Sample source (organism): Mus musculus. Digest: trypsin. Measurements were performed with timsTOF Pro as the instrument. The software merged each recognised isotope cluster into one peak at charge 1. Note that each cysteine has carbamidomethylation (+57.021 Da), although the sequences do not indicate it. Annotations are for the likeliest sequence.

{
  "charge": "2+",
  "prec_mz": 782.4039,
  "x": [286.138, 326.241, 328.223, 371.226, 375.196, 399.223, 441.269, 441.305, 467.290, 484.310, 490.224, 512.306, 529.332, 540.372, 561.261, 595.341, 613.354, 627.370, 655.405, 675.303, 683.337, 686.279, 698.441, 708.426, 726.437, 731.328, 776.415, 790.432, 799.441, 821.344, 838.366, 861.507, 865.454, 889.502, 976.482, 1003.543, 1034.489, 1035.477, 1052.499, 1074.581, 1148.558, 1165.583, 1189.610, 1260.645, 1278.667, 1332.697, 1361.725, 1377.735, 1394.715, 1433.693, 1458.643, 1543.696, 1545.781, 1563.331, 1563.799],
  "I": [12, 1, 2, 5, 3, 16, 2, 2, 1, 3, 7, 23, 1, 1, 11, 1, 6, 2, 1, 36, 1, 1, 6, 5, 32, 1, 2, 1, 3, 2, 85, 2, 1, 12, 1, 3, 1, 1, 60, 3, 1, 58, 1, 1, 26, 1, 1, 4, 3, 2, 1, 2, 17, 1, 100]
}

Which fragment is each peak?
ion	m/z
y3+	375.196
y4+	490.224
y5+	561.261
y6+	675.303
y7+	838.366
y8+	1052.499
y9+	1165.583
y10+	1278.667
y11+	1377.735
b3+	286.138
b4+	399.223
b5+	512.306
b6+	726.437
b7+	889.502
b8+	1003.543
b9+	1074.581
b10+	1189.610
y7-NH3+	821.344
y8-H2O+	1034.489
y8-NH3+	1035.477
y9-NH3+	1148.558
y10-H2O+	1260.645
b6-H2O+	708.426
a4+	371.226
a5+	484.310
a6+	698.441
a7+	861.507
prec+	1563.799
int VIL	326.241
int LK[hydroxyisobutyryl]	328.223
int DVIL	441.269
int ILK[hydroxyisobutyryl]	441.305
int VILK[hydroxyisobutyryl]	540.372

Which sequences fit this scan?
ADVILK[hydroxyisobutyryl]YNADEAR (high)

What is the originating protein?
Eukaryotic translation initiation factor 1A, X-chromosomal (Eif1ax, Q8BMJ3), residues 89 to 101 (shared; other genes: 1).

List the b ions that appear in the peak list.
b3, b4, b5, b6, b7, b8, b9 and b10.

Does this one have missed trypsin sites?
Zero missed sites.